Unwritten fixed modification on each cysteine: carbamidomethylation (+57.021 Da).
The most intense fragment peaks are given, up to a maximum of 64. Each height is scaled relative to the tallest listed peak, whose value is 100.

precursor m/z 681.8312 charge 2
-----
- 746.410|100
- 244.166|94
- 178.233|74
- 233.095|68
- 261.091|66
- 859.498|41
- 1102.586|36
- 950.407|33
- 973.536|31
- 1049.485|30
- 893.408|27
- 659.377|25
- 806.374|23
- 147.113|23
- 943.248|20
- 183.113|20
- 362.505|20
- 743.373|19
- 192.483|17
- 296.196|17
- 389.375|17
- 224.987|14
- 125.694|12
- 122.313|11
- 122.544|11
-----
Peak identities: y1 147.113; a2 233.095; y2 244.166; b2 261.091; y6 659.377; y7 746.410; y8 859.498; y9 973.536; y10 1102.586
Peptide candidates:
* MEENLSSTNLPK (99%)
Calculated monoisotopic mass: 1361.6497 Da | Intensity explained: 57% | Bond coverage: 7 of 11 | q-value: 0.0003 | Protein: Uncharacterized protein LOC113496067 (LOC113496067, A0A7E5VRR3) | Residues: 690-701 | Taxon: Trichoplusia ni | Order taken from the database: M1-E2, S7-L10

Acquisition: The study's record names Spodoptera frugiperda and Trichoplusia ni. Recorded for this sample: strain: High Five; material: cells; extract: tryptic peptides, high pH reversed-phase prefractionated; method: MaxQuant Andromeda peak list, HCD FTMS. Protein digestion was performed with trypsin. Fragment m/z values are singly charged equivalents where a charge could be assigned, and as recorded otherwise.